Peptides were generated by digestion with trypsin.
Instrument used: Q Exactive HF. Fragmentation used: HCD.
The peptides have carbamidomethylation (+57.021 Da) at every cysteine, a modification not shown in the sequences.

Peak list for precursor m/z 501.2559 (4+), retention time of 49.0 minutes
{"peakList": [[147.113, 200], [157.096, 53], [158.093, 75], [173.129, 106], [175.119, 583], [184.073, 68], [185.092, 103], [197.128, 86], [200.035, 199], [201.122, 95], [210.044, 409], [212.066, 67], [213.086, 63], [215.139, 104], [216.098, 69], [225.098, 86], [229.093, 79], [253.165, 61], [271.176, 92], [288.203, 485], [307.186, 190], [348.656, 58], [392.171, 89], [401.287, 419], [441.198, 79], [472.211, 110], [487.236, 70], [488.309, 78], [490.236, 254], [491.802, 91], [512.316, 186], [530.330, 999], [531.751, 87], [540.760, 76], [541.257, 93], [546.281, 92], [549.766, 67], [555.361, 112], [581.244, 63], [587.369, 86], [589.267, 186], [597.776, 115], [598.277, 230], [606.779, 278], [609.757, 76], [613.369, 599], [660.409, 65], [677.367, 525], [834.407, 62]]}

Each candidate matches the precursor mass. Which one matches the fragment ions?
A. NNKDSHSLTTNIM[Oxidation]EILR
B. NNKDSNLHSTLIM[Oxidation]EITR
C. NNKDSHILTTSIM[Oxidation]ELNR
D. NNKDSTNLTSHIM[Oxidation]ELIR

Candidate A. For the b and y ions, the match counts are 11 for A, 3 for B, 4 for C and 8 for D.

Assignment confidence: 0.99
Annotation:
158.093	y1-NH3
173.129	internal-SL-CO
175.119	y1
197.128	internal-LT-H2O
201.122	internal-SL
212.066	b2-NH3
215.139	internal-LT
216.098	internal-TN
225.098	internal-SH
229.093	b2
271.176	y2-NH3
288.203	y2
348.656	b6^2
392.171	b7^2
401.287	y3
472.211	b4
490.236	b9-H2O^2
512.316	y4-H2O
530.330	y4
540.760	b10-H2O^2
541.257	b10-NH3^2
549.766	b10^2
597.776	b11-H2O^2
598.277	b11-NH3^2
606.779	b11^2
613.369	y5-CH4SO
677.367	y5